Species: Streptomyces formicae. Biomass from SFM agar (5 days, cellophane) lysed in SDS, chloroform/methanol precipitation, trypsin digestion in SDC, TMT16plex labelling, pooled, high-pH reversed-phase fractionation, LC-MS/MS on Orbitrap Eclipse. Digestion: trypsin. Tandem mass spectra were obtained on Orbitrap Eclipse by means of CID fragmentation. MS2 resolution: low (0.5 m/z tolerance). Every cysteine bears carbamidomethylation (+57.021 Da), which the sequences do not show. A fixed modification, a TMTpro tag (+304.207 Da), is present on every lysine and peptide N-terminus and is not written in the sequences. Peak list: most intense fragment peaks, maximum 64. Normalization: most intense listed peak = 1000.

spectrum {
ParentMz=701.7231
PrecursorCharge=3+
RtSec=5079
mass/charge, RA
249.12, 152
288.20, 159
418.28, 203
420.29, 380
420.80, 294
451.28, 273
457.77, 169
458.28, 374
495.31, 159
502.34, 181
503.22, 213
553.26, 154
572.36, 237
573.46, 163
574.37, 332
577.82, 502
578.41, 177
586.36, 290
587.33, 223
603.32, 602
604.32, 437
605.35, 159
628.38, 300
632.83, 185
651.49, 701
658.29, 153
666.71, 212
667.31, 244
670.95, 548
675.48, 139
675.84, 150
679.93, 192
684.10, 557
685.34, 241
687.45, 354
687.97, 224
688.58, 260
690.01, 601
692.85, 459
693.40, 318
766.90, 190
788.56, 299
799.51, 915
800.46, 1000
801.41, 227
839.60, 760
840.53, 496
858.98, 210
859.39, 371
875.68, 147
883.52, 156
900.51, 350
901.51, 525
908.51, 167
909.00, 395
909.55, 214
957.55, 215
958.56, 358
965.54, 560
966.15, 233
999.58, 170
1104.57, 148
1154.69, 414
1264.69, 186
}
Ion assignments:
288.20 → y2
418.28 → b1
420.29 → y8++
458.28 → y4
553.26 → b9++
572.36 → y5
574.37 → b3
586.36 → y11++
632.83 → b10++
658.29 → y13++
667.31 → y6-H2O
687.45 → b4
766.90 → b13++
788.56 → b5
839.60 → y8
840.53 → y8 isotope
859.39 → b15++
875.68 → b6
908.51 → b16++
999.58 → y9
1104.57 → b9
1264.69 → b10
Rank 1: IGVLTSGGDCPGLNAVIR, probability 0.99
Modifications: only the fixed ones | Elemental formula: C84[13C]7H156N24[15N]2O28S | Theoretical neutral mass: 2102.1479 Da | Error: -0.2 ppm | Share of listed intensity explained: 29% | Protein match: ATP-dependent 6-phosphofructokinase (pfkA, A0A291Q1J8) | Taxon: Streptomyces formicae | Observed mass: 2102.147 Da | Order not shown by the fragments: G2-V3, G8-D9, P11-L13, I17-R18